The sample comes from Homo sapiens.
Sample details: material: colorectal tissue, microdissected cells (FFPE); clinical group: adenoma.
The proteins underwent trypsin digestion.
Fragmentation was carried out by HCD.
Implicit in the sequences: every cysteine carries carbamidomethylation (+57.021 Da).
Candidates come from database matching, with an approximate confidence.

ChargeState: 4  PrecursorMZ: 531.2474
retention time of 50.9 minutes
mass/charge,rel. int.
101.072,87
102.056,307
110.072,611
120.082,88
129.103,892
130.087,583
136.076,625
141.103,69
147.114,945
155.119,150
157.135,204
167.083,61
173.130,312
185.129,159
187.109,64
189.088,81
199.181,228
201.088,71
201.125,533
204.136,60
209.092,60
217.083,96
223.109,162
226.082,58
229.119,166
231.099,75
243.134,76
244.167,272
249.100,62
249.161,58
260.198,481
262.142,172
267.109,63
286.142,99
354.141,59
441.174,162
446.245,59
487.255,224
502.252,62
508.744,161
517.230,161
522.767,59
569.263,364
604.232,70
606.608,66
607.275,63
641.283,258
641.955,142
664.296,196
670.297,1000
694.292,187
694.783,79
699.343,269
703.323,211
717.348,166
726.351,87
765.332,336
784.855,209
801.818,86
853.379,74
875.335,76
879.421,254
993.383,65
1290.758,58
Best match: LSSEHYSSQSHGNSMTELK [0.99]
Theoretical neutral mass: 2120.9433 Da
Error: +8.1 ppm
Intensity explained: 65%
Bonds covered: 9 of 18
Order taken from the database: S3-E4, S7-S10, G12-E17
Peak annotations:
mz,ion
101.072,immonium Q
102.056,immonium E
110.072,immonium H
129.103,y1-H2O
130.087,y1-NH3
136.076,immonium Y
147.114,y1
173.130,a2
189.088,int SE-CO
201.125,b2
217.083,int SE
231.099,int TE
243.134,int EL
249.100,int EH-H2O
260.198,y2
267.109,int EH
354.141,int SEH
441.174,int SSEH
508.744,y9²⁺
569.263,y15³⁺
607.275,y11-H2O²⁺
641.283,y17³⁺
670.297,y18³⁺
703.323,y13²⁺
784.855,y14²⁺
853.379,y15²⁺
879.421,y8